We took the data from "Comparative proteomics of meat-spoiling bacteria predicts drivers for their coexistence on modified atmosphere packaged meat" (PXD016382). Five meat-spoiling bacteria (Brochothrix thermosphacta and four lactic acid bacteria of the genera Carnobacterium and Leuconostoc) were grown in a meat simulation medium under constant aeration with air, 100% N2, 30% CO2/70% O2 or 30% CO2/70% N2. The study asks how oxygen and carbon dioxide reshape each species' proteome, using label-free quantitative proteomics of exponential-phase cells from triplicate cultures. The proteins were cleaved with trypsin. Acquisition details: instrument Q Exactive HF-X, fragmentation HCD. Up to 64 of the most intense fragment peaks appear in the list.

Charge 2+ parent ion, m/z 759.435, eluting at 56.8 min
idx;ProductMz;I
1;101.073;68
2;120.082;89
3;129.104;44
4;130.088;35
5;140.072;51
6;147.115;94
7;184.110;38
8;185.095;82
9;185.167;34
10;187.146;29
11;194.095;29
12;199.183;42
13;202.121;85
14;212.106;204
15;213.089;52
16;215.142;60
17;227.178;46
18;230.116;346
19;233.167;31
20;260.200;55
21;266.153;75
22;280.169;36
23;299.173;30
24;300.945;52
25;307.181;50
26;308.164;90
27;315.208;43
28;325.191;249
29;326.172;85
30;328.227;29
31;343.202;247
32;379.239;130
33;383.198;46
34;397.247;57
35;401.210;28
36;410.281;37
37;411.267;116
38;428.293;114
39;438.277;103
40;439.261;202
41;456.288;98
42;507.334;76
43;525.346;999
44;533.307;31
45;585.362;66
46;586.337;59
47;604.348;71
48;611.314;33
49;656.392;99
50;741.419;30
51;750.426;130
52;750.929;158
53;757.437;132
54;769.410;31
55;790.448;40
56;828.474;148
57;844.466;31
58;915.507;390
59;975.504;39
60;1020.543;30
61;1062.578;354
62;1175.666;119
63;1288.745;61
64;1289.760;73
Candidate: QTLLFSATMPPAIK - secure, 99%
Modified residues: none
Formula: C70H116N16O19S
Bonds covered: 11 of 13
Order not shown by the fragments: Q1-T2, P11-A12
Explained peaks: 101.073: a1 | 120.082: immonium F | 129.104: y1-H2O | 130.088: y1-NH3 | 147.115: y1 | 187.146: internal TL-CO | 199.183: internal LL-CO | 202.121: a2 | 212.106: b2-H2O | 213.089: b2-NH3 | 215.142: internal TL | 227.178: internal LL | 230.116: b2 | 260.200: y2 | 266.153: internal PPA | 315.208: a3 | 325.191: b3-H2O | 326.172: b3-NH3 | 328.227: internal TLL | 343.202: b3 | 379.239: internal PPAI | 410.281: y4-H2O | 411.267: y4-NH3 | 428.293: y4 | 438.277: b4-H2O | 439.261: b4-NH3 | 456.288: b4 | 525.346: y5 | 656.392: y6 | 750.426: precursor-H2O²⁺ | 750.929: precursor-H2O²⁺ iso1 | 757.437: y7 | 828.474: y8 | 844.466: b8-H2O | 915.507: y9 | 975.504: b9-H2O | 1062.578: y10 | 1175.666: y11 | 1288.745: y12